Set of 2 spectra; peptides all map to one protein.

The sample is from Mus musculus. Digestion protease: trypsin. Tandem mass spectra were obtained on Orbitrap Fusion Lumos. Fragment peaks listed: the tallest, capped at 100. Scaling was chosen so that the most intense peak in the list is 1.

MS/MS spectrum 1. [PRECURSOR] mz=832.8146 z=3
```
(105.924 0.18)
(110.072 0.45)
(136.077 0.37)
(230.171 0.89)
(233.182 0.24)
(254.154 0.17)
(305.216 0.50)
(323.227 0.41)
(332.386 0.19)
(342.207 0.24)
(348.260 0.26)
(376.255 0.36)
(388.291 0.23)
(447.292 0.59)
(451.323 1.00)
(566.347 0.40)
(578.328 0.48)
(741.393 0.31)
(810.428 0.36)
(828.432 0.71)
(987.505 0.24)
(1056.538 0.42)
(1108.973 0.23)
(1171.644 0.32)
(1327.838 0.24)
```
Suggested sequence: (tmtpro)-AAMYSVEITVEK(tmtpro)DK(tmtpro) [almost certain]
Fragment ions:
m/z 451.323: y1
m/z 566.347: y2
m/z 376.255: b1
m/z 447.292: b2
m/z 578.328: b3
m/z 741.393: b4
m/z 828.432: b5
m/z 1056.538: b7
m/z 810.428: b5-H2O
m/z 348.260: a1
m/z 136.077: immonium Y
m/z 305.216: intact tag

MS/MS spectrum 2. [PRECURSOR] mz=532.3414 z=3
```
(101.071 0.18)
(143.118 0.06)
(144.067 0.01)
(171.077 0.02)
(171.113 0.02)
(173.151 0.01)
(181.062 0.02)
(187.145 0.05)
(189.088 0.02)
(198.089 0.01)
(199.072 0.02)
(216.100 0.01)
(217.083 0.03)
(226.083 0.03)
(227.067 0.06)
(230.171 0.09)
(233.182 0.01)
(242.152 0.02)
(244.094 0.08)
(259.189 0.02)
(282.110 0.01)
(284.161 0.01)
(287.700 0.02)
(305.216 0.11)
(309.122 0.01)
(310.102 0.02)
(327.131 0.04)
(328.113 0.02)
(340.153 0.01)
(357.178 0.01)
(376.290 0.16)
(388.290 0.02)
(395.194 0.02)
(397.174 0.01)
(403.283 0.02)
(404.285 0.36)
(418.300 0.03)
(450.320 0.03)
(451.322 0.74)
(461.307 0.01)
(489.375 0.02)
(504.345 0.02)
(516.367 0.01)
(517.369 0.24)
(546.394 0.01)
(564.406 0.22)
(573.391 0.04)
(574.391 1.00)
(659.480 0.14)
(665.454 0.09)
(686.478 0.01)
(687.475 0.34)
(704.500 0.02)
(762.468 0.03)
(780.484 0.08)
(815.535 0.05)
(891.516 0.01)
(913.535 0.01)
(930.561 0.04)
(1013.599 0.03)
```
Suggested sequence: (tmtpro)-VLGLQDTIK(tmtpro) [almost certain]
Fragment ions:
m/z 451.322: y1
m/z 564.406: y2
m/z 665.454: y3
m/z 780.484: y4
m/z 404.285: b1
m/z 517.369: b2
m/z 574.391: b3
m/z 687.475: b4
m/z 815.535: b5
m/z 930.561: b6
m/z 762.468: y4-H2O
m/z 891.516: y5-NH3
m/z 913.535: b6-NH3
m/z 1013.599: b7-H2O
m/z 376.290: a1
m/z 489.375: a2
m/z 546.394: a3
m/z 659.480: a4
m/z 143.118: int LG-CO
m/z 171.113: int LG
m/z 189.088: int DT-CO
m/z 199.072: int DT-H2O
m/z 216.100: int QD-CO
m/z 217.083: int DT
m/z 242.152: int LQ
m/z 244.094: int QD
m/z 357.178: int LQD
m/z 101.071: immonium Q
m/z 305.216: intact tag

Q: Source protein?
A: Paralemmin-1 (Palm, Q9Z0P4).

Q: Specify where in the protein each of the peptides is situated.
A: AAMYSVEITVEKDK (166-179), VLGLQDTIK (316-324).

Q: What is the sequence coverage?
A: Coverage: 23 of 383 residues, 6%.